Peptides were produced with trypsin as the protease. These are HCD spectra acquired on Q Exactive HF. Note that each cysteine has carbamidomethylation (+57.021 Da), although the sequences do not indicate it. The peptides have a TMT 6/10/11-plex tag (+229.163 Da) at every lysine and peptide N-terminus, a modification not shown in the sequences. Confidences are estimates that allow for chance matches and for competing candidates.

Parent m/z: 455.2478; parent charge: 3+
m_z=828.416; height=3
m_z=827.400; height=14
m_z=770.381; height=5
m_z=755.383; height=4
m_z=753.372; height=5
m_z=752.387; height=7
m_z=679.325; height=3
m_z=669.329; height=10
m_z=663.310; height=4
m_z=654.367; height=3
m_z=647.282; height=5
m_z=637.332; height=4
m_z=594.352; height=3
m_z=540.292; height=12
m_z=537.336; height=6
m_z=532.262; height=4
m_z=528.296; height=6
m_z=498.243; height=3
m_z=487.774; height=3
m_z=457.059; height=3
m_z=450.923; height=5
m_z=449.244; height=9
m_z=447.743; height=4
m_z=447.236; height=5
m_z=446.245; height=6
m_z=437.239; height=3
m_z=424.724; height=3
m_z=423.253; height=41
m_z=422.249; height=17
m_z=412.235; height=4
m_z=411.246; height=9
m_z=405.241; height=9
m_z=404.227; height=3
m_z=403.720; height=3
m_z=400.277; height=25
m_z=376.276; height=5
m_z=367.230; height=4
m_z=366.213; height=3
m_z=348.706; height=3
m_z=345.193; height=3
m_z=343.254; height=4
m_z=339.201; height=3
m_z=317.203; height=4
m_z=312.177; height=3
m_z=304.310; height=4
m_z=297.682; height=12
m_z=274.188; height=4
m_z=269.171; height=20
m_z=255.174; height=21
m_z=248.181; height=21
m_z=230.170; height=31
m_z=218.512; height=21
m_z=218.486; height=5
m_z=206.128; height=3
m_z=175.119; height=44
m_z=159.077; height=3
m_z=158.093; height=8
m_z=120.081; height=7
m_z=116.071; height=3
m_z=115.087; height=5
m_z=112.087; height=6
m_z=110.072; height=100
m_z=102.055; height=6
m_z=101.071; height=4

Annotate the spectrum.
102.055: imm. E, 110.072: imm. H, 112.087: imm. R-NH3, 158.093: y1-NH3, 159.077: internal-GT, 175.119: y1, 206.128: y3++, 230.170: whole tag, 269.171: b3++, 274.188: y2, 297.682: b4++, 339.201: b5-H2O++, 343.254: b1, 400.277: b2, 403.720: b6-H2O++, 411.246: y3, 449.244: precursor-H2O+++, 537.336: b3, 540.292: y4, 594.352: b4, 669.329: y5, 770.381: y6, 827.400: y7

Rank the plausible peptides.
LGHGTEEHVR
How sure: 99%

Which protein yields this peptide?
E3 ubiquitin-protein ligase HERC2 (Herc2, A0A0G2JUC9), residues 690 to 699.

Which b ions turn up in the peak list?
b1, b2, b3 and b4.